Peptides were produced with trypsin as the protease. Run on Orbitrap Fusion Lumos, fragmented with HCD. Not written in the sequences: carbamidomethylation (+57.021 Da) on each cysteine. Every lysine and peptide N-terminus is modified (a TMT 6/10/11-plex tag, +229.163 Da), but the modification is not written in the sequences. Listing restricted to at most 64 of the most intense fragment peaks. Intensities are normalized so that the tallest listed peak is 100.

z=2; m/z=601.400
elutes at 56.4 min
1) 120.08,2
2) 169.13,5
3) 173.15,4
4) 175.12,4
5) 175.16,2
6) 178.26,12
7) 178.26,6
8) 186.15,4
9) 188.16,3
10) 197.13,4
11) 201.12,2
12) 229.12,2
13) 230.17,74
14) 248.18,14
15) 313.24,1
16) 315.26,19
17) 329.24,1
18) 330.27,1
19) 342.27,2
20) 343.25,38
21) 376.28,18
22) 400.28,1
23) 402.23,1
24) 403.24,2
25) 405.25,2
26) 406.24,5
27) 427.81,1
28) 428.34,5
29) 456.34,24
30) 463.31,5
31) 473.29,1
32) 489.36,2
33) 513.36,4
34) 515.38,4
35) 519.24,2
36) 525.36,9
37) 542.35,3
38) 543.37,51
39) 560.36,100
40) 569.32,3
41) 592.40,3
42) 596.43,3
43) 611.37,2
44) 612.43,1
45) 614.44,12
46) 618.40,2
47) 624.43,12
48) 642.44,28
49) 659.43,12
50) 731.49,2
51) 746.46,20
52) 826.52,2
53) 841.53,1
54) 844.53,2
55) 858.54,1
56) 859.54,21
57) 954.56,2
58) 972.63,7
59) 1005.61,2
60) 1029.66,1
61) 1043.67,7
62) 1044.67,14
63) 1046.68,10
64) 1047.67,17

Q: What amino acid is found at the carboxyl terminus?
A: Lysine, written K.

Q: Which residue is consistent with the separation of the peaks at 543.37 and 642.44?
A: The residue matching the gap of 99.07 is valine (V), residue mass 99.07.

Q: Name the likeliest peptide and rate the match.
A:
1. LLSVPSK | 99%

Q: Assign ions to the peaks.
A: 376.28 y1; 463.31 y2; 560.36 y3; 659.43 y4; 746.46 y5; 859.54 y6; 343.25 b1; 456.34 b2; 543.37 b3; 642.44 b4; 826.52 b6; 542.35 y3-18; 841.53 y6-18; 525.36 b3-18; 624.43 b4-18; 315.26 a1; 428.34 a2; 515.38 a3; 614.44 a4; 592.40 p-18^2; 169.13 int VP-28; 197.13 int VP; 201.12 int LS; 230.17 cleaved tag

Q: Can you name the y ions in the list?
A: y1, y2, y3, y4, y5 and y6.

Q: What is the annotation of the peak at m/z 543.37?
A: The peak at m/z 543.37 is assigned to b3, which represents the first 3 residues (LLS), charge 1+.

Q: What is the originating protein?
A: Ubiquitin carboxyl-terminal hydrolase 47 (Usp47, A0A9J7FV92), residues 773 to 779; the same sequence is also encoded elsewhere (other genes: 3).